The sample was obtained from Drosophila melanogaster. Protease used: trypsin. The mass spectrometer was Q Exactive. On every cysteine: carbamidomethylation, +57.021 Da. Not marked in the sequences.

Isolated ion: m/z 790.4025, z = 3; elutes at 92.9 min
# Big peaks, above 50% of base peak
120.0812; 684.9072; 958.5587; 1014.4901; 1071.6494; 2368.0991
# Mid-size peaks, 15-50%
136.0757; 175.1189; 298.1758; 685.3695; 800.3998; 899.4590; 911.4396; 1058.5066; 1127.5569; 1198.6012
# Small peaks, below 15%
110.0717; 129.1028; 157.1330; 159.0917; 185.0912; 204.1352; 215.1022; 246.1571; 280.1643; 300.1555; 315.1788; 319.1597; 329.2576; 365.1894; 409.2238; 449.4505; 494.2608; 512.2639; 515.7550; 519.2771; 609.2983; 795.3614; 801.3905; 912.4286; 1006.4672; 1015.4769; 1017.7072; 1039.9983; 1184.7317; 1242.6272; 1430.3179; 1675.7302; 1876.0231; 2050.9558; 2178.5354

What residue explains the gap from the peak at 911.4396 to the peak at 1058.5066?
The distance between the peaks is 147.0670, which fits the residue mass of phenylalanine (F), 147.0684.

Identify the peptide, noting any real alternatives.
* VHQLNDFGFIALDVDYIYAR (confidence 99%)

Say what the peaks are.
110.0717 immonium H, 120.0812 immonium F, 136.0757 immonium Y, 175.1189 y1+, 215.1022 int. DV, 246.1571 y2+, 300.1555 int. ALD, 365.1894 b3+, 409.2238 y3+, 685.3695 y5+, 800.3998 y6+, 899.4590 y7+, 911.4396 b8+, 1014.4901 y8+, 1058.5066 b9+, 1127.5569 y9+, 1198.6012 y10+, 1242.6272 b11+

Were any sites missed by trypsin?
Zero.

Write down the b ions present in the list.
b3, b8, b9 and b11.

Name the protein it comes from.
Titin (sls, Q9I7U4), residues 3725 to 3744 (not unique: other genes encoding it, 1).

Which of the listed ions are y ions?
y1, y2, y3, y5, y6, y7, y8, y9 and y10.